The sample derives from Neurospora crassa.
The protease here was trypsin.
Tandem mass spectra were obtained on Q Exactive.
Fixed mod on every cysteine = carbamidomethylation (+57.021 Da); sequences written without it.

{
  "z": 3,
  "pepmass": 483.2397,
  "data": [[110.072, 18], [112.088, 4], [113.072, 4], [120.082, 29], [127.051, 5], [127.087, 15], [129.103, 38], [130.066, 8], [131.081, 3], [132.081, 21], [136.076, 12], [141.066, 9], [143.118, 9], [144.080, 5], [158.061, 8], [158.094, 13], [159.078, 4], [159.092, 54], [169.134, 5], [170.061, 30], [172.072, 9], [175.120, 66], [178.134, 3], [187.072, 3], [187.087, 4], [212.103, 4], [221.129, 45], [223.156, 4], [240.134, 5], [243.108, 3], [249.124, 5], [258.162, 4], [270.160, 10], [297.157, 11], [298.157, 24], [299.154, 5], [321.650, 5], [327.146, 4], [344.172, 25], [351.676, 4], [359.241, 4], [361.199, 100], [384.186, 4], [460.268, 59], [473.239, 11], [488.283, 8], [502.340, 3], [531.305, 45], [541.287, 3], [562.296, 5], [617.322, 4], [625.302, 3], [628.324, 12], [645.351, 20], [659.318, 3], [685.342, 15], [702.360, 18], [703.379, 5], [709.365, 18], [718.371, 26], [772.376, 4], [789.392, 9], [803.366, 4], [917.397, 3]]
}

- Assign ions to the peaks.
  361.20 → y2
175.12 → y1
460.27 → y3
159.09 → imm. W
531.31 → y4
344.17 → y2-17
298.16 → b2-17
645.35 → y5
702.36 → y6
685.34 → y6-17
158.09 → b2^2
628.32 → y5-17
789.39 → y7
141.07 → GT-18 internal
172.07 → GN internal
321.65 → b6-17^2
772.38 → y7-17
112.09 → imm. R-17
159.08 → GT internal
803.37 → b8
659.32 → b6
131.08 → GT-28 internal
243.11 → GNA internal
187.07 → AD internal
917.40 → b9

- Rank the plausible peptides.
  WKGTADSGNAVWR
How sure: 0.99
Runners-up: nothing close

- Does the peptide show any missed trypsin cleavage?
  1 missed: after K2.

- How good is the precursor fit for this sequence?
  Using the theoretical m/z of 483.2407, one obtains an error of -2.2 ppm.

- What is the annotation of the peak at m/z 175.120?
  Assignment for m/z 175.120: y1, i.e. the last residue (R), charge 1+.